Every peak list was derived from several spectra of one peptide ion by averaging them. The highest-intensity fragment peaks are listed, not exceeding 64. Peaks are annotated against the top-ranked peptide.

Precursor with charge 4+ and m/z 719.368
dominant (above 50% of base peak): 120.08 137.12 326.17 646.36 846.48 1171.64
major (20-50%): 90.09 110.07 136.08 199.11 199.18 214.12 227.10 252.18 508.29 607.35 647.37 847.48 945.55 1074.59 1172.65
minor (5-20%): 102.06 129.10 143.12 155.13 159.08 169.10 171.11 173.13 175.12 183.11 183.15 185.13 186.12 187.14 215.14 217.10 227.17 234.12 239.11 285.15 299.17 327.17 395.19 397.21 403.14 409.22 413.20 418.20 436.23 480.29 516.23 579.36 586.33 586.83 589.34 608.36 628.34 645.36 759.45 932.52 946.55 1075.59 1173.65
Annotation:
- 110.07: immonium H
- 120.08: immonium F
- 136.08: immonium Y
- 159.08: y1-NH3
- 199.18: a2
- 214.12: y4 2+
- 227.10: b2
- 409.22: y4-H2O
- 508.29: y14 3+
- 589.34: b5-NH3
Ranking:
1. LIK(deam)YSDN(deam)GSTLSAVNFPEVSLPLHGGR(cit) | 35%
2. LIK(deam)YSDNGSTLSAVN(deam)FPEVSLPLHGGR(cit) | 10%
3. anything else | 55%

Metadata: The specimen is from Escherichia coli. MS2 fragmentation method: HCD. MS2 resolution: low (0.5 m/z tolerance).